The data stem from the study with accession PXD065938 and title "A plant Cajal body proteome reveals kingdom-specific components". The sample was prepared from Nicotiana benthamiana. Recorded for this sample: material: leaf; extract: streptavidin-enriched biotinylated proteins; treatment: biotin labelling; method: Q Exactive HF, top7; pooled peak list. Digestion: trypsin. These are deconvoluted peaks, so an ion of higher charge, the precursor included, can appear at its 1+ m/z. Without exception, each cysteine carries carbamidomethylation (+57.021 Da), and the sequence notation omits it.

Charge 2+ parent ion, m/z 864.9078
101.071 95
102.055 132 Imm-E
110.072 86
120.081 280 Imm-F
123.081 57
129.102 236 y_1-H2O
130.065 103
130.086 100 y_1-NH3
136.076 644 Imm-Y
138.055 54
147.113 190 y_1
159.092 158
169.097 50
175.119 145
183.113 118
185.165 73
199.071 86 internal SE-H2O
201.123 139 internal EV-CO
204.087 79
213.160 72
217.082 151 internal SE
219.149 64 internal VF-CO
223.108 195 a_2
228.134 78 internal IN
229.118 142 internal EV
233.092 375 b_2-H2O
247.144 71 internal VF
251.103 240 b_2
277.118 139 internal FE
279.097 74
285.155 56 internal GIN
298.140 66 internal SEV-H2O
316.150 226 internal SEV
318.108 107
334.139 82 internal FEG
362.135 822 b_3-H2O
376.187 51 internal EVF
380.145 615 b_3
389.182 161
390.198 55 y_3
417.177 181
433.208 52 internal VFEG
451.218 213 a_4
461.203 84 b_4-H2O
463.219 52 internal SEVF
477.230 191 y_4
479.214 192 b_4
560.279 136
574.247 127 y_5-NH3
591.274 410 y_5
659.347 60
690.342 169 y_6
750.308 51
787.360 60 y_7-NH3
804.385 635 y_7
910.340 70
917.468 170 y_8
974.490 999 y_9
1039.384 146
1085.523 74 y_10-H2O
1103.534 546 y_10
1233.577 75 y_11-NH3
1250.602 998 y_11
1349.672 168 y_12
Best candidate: YSEVFEGINVNSNEK
Conf.: secure, 99%
Close rivals: none in contention
Modified residues: none
Calculated monoisotopic mass: 1727.8002 Da
Precursor error: +0.5 ppm
Matched intensity: 83%
Bond coverage: 12 of 14
Precursor neutral mass: 1727.801 Da